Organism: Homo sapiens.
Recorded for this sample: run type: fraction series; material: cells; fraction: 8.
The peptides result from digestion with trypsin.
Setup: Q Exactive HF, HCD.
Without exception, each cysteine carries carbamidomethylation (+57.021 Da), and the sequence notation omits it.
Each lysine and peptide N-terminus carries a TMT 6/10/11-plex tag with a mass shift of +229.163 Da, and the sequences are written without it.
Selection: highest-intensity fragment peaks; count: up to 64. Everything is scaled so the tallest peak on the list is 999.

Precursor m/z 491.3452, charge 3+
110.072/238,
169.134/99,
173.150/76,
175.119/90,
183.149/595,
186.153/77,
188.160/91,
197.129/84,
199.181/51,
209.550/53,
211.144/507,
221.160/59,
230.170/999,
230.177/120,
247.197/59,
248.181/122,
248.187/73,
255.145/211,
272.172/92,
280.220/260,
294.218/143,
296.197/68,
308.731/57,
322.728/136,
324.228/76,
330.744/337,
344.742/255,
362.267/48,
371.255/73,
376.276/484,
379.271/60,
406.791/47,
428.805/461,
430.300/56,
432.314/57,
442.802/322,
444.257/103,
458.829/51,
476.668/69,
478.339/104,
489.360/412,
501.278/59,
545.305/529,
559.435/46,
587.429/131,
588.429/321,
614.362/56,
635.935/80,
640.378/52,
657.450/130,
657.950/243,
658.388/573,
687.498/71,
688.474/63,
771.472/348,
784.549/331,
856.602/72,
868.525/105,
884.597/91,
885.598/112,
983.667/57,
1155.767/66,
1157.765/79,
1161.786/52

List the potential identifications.
KTPVVLK, 99%

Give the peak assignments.
mz,ion
230.17,cleaved tag
294.22,b1²⁺
296.20,internal PVV
344.74,b2²⁺
376.28,y1
442.80,b4²⁺
489.36,y2
559.44,a1
587.43,b1
588.43,y3
687.50,y4
688.47,b2
784.55,y5
856.60,a4
884.60,b4
885.60,y6
983.67,b5

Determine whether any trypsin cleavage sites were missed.
Yes: after K1 (1 in all).

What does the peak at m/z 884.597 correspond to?
Ion: b4. m/z: 884.597. Corresponds to the first 4 residues (KTPV), charge 1+.